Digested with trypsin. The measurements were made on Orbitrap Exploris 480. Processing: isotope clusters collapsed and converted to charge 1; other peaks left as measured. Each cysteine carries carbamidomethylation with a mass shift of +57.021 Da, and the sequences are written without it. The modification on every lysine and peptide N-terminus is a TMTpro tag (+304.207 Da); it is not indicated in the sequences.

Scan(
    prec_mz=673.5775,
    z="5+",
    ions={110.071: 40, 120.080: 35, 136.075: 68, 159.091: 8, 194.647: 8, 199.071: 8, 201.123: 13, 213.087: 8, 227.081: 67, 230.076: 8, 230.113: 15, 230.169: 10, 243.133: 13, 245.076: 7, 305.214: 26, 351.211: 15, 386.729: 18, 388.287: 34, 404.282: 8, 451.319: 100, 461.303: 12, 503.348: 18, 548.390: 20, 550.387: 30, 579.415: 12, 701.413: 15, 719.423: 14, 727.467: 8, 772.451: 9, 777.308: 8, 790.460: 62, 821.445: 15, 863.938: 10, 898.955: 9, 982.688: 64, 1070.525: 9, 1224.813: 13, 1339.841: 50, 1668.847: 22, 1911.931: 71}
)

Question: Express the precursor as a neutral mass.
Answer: Taking the proton mass 1.00728 off the m/z and then multiplying by 5 gives 3362.851 Da.

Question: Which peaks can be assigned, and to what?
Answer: y_1 = 451.32 | y_2 = 550.39 | y_3 = 982.69 | y_4++ = 548.39 | y_5 = 1224.81 | y_6 = 1339.84 | b_1 = 404.28 | b_2 = 503.35 | b_4 = 719.42 | b_5 = 790.46 | b_13 = 1668.85 | b_15++ = 898.96 | b_16 = 1911.93 | b_18++ = 1070.53 | b_4-H2O = 701.41 | b_5-H2O = 772.45 | EL internal = 243.13 | DE internal = 245.08 | H immonium = 110.07 | intact tag = 305.21

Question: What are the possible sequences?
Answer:
#1 VVESAIANAEHNEGADIDELKVK (confidence 99%)